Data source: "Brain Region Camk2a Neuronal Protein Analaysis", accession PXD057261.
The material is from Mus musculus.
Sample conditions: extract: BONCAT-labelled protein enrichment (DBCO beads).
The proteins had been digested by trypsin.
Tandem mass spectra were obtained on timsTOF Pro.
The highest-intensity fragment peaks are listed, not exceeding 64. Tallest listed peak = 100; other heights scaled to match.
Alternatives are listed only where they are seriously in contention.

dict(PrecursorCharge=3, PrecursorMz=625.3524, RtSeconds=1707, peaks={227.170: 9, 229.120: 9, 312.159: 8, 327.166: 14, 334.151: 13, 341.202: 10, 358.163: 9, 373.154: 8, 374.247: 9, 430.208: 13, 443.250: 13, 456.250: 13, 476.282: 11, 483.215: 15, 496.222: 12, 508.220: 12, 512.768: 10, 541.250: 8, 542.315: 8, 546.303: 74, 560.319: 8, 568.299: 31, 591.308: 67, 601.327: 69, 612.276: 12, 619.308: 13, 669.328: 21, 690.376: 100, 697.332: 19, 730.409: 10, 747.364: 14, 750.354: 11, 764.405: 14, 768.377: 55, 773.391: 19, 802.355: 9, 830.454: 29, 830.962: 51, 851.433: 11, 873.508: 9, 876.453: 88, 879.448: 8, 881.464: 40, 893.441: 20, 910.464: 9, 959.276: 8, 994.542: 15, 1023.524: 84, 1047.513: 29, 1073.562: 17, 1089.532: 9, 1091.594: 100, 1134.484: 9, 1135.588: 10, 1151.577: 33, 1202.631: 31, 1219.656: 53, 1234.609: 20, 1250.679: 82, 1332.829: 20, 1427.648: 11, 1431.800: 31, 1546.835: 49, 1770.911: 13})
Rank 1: TLIDVLQPLIAEH[+57.0215]QAR, probability 70%
Measured neutral mass: 1873.035 Da
Annotated peaks: 1091.59 (y9); 546.30 (y9 2+); 601.33 (y10-H2O 2+); 768.38 (y6); 1219.66 (y10); 830.96 (y14 2+ isotope); 1546.84 (y13); 881.46 (y7); 1202.63 (y10-NH3); 1431.80 (y12); 568.30 (y4); 830.45 (y14 2+); 697.33 (y5); 994.54 (y8); 443.25 (b4); 750.35 (y6-H2O); 542.32 (b5)